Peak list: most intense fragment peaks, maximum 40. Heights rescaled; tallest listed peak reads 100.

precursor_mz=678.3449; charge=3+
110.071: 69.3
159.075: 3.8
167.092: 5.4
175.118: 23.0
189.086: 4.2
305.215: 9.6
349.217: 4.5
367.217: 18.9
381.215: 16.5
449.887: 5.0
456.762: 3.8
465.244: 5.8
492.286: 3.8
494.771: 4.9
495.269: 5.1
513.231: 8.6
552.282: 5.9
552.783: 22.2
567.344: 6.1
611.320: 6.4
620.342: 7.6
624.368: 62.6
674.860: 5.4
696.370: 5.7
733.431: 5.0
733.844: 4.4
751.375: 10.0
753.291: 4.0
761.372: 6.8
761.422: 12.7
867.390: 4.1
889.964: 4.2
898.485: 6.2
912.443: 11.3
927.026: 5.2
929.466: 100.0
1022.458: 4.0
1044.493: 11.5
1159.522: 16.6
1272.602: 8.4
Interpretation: (tmtpro)-VYGHLDDPASQEIER (99%)
Formula: C82[13C]7H138N22[15N]2O30; Monoisotopic mass: 2032.0186 Da; Matched intensity: 76%; Source protein: Aconitate hydratase, mitochondrial (ACO2, Q99798); Position in protein: 70-84; Taxon: Homo sapiens; Order not fixed by the main ion series: V1-Y2, P8-A9, S10-E14
What each peak is:
imm. H: 110.071
int AS: 159.075
y1: 175.118
cleaved tag: 305.215
b4^2: 381.215
b6^2: 495.269
int PASQE: 513.231
b7^2: 552.783
b2: 567.344
b3: 624.368
a4: 733.431
y13^2: 733.844
y6: 761.372
b4: 761.422
y8-17: 912.443
y8: 929.466
y9: 1044.493
y10: 1159.522
y11: 1272.602

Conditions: The sample was sourced from Homo sapiens. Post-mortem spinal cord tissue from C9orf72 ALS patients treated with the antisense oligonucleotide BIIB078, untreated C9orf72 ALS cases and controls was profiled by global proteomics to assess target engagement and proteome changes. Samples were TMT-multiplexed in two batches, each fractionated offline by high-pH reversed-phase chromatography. Experimental condition: run type: fraction series; material: spinal cord tissue; extract: high-pH reversed-phase peptide fraction; fraction: 43. Digestion enzyme: trypsin. Precursors were fragmented using HCD; instrument: Orbitrap Astral.